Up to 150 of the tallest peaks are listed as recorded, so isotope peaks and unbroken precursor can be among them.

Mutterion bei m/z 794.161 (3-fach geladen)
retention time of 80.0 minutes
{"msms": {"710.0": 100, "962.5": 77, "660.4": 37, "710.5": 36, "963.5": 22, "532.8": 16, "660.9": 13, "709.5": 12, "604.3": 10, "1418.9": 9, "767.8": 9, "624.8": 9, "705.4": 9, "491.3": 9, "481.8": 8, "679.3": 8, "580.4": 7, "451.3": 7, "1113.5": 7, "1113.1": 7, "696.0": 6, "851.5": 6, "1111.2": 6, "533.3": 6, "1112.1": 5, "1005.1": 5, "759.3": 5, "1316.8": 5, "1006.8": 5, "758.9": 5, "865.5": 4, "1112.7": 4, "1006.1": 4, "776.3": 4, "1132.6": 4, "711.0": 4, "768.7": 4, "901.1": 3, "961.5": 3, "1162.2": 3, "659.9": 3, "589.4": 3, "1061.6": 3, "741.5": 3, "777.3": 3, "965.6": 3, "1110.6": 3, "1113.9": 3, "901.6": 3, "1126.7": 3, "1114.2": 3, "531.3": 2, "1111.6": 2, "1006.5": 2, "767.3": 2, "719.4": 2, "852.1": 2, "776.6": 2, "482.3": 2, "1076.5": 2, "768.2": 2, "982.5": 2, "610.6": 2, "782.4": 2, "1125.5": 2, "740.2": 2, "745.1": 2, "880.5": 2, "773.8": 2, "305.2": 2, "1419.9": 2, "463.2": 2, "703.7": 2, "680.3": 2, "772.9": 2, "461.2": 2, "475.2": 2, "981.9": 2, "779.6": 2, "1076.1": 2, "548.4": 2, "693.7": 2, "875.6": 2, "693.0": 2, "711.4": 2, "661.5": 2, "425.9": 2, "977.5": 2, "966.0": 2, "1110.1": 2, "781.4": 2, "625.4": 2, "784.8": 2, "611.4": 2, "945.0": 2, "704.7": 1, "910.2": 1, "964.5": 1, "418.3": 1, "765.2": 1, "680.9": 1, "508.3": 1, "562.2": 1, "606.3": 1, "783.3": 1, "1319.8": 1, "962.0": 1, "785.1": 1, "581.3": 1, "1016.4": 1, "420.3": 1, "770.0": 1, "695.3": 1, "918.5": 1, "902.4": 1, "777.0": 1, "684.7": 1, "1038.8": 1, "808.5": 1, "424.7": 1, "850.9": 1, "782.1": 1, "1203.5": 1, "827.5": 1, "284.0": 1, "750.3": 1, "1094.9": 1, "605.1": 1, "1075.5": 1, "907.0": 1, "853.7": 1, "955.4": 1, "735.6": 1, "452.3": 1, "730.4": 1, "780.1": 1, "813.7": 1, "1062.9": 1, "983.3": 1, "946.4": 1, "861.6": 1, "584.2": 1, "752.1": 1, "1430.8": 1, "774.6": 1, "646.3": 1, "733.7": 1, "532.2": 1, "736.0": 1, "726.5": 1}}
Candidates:
- [+304.2071]-IK[+304.2071]VDLAAVPADVEK[+304.2071] | 99%
Molecular formula: C90[13C]21H189N19[15N]6O30
Explained intensity: 50%
Bonds covered: 9 of 13
Source protein: Tellurium resistance protein TerD (KY5_2444c, A0A291Q782)
Location: 91-104
Termini: one end was not made by the enzyme
Interpreted peaks:
451.3: y1 +K[+304.2071]
580.4: y2 +E
679.3: y3 +V
865.5: y5 +AD
962.5: y6 +P
481.8: y6²⁺
1061.6: y7 +V
531.3: y7²⁺
1132.6: y8 +A
1316.8: y10 +LA
532.8: b4²⁺
589.4: b5²⁺ +L
624.8: b6²⁺ +A
660.4: b7²⁺ +A
1418.9: b8 +V
710.0: b8²⁺
851.5: b11²⁺ +PAD
901.1: b12²⁺ +V
965.6: b13²⁺ +E
452.3: y1 isotope
581.3: y2 isotope
680.3: y3 isotope
963.5: y6 isotope
1419.9: b8 isotope

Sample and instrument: The sample was obtained from Streptomyces formicae. Sample conditions: material: whole-cell biomass; medium: SFM agar; time: 5 days growth. Digestion enzyme: trypsin. Measured on Orbitrap Eclipse (CID). Fragment m/z values are accurate only to about 0.5.